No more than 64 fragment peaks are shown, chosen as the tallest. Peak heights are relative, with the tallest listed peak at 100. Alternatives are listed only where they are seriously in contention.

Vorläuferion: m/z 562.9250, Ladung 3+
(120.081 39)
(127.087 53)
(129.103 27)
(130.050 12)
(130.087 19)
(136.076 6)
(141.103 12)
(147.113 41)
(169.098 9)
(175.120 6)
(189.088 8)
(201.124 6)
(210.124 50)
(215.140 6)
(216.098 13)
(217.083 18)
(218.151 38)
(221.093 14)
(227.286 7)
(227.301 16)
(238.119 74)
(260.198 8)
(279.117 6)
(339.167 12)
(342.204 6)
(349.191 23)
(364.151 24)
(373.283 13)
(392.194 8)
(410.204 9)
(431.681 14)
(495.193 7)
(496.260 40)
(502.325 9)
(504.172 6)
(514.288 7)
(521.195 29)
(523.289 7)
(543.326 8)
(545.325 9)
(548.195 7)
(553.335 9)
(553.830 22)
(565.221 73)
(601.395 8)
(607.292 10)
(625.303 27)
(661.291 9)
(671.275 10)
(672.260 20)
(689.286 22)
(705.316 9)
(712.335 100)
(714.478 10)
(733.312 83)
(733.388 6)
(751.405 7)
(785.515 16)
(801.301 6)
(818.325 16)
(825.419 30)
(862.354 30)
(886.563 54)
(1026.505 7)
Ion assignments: 147.113 (y(1)) | 218.151 (y(2)) | 349.191 (y(3)) | 496.260 (y(4)) | 625.303 (y(5)) | 712.335 (y(6)) | 825.419 (y(7)) | 216.098 (b(2)) | 565.221 (b(5)) | 733.312 (b(7)) | 862.354 (b(8)) | 129.103 (y(1)-H2O) | 130.087 (y(1)-NH3) | 201.124 (y(2)-NH3) | 607.292 (y(5)-H2O) | 548.195 (b(5)-NH3) | 705.316 (a(7)) | 141.103 (internal PA-CO) | 169.098 (internal PA) | 189.088 (internal SE-CO) | 217.083 (internal SE) | 279.117 (internal FM) | 364.151 (internal SEF) | 495.193 (internal SEFM) | 120.081 (imm F)
Assignment: TNVPEPAELSEFMAK + an aluminium ion in place of three protons (+23.958 Da) (site open)
Reliability: 90%

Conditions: Organism: Arabidopsis thaliana. Sample details: strain: Col-0; material: seedlings, 7-day-old; extract: streptavidin pull-down of biotinylated proteins, on-bead trypsin digest. Digestion was done with trypsin. For these measurements the instrument was Orbitrap Exploris 480 and fragmentation was done by HCD.